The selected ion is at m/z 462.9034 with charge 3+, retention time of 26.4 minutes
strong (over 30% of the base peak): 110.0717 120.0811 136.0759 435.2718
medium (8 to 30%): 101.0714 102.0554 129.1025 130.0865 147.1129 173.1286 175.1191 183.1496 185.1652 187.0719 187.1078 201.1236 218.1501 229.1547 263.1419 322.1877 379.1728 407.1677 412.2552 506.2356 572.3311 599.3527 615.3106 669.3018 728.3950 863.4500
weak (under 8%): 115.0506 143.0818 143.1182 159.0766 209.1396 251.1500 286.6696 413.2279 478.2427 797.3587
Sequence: EGTHVYQHLFR
ID confidence: very strong, 99%
PTMs: none
Molecular formula: C63H91N19O17
Error: +3.1 ppm
Explained intensity: 58%
Backbone bonds with an ion: 6 of 10
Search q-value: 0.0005
Residues whose order the peaks leave open: E1-G2, T3-V5, Y6-Q7
Assignments: 175.1191 -> y1 +R, 322.1877 -> y2 +F, 435.2718 -> y3 +L, 572.3311 -> y4 +H, 286.6696 -> y4 2+, 863.4500 -> y6 +YQ, 187.0719 -> b2 +EG, 407.1677 -> b4-H2O, 506.2356 -> b5-H2O, 669.3018 -> b6-H2O, 797.3587 -> b7-H2O, 102.0554 -> a1, 159.0766 -> a2, 251.1500 -> internal-HL, 101.0714 -> Imm-Q, 110.0717 -> Imm-H, 120.0811 -> Imm-F, 136.0759 -> Imm-Y

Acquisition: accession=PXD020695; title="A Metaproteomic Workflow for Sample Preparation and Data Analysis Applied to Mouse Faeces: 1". Methodological study of metaproteomics on mouse faeces, assessing sample preparation (with or without low speed centrifugation to remove debris) and data analysis strategies such as metagenome-derived versus single-organism databases and one- versus two-step searches. Metaproteome results are compared with metagenome taxonomy and function. Sample conditions: organism: mouse gut metagenome; material: faeces. For digestion, trypsin was used. Measured on Q Exactive HF (HCD).